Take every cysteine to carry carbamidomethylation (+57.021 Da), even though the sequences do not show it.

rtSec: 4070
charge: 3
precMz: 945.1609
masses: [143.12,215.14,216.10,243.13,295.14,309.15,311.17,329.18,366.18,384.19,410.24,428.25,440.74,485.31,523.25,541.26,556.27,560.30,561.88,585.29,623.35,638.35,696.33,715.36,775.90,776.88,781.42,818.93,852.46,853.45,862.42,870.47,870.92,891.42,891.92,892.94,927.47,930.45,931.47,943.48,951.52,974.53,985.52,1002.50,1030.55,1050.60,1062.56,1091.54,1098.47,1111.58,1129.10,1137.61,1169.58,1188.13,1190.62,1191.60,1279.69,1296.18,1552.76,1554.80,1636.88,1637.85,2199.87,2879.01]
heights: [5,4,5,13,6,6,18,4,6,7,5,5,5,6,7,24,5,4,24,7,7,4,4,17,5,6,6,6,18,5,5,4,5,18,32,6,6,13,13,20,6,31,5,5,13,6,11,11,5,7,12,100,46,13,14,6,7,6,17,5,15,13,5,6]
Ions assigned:
862.42	y(9)
1091.54	y(11)
1190.62	y(12)
1636.88	y(16)
818.93	y(16)^2+
974.53	y(19)^2+
1137.61	y(22)^2+
1188.13	y(23)^2+
243.13	b(2)
366.18	y(8)-NH3^2+
1129.10	y(22)-NH3^2+
541.26	b(5)-H2O
1062.56	b(20)-H2O^2+
215.14	a(2)
329.18	a(3)
428.25	internal VVTQ
638.35	internal PTQPLT
Top hit: LENTTPTQPLTPLHVVTQNGAEASSVK selected as M+1 - 0.85
Mods: none
Chemical formula: C122H202N34O43
Theoretical neutral mass: 2831.4665 Da
Intensity explained: 38%
Source protein: Zinc finger protein 609 (ZNF609, O15014)
Residues the ladder does not order: L1-E2, N3-T4, P6-Q8, P9-T11, P12-V15, T17-Q18, N19-K27

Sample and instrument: organism=Homo sapiens. Experimental condition: strain: NB4; material: cells; medium: RPMI-1640; method: label-free nanoLC-MS/MS, Q Exactive, Top10 HCD. The proteins had been digested by trypsin. Fragmentation = HCD.